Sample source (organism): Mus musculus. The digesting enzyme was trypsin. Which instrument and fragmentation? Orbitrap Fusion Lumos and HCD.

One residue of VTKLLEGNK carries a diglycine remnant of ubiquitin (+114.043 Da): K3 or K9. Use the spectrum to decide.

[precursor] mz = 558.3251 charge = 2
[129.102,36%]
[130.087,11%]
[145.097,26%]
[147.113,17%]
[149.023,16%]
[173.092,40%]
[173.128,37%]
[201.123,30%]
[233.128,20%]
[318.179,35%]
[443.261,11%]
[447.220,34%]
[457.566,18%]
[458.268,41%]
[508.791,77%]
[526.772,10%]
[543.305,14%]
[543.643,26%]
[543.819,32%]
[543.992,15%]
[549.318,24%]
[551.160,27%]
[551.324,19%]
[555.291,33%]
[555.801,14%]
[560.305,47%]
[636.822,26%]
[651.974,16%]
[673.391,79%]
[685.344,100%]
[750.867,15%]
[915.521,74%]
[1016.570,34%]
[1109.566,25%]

Result: site K3, VTK[GG]LLEGNK. K3 fits y3+ at 318.179, y5+ at 560.305 and y6+ at 673.391; the alternative, K9, fails to.

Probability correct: 99%
Fragment ions:
  129.102 y1-H2O+
  130.087 y1-NH3+
  147.113 y1+
  173.128 a2+
  201.123 b2+
  318.179 y3+
  443.261 b3+
  447.220 y4+
  458.268 y7++
  508.791 y8++
  549.318 precursor-H2O++
  560.305 y5+
  673.391 y6+
  915.521 y7+
  1016.570 y8+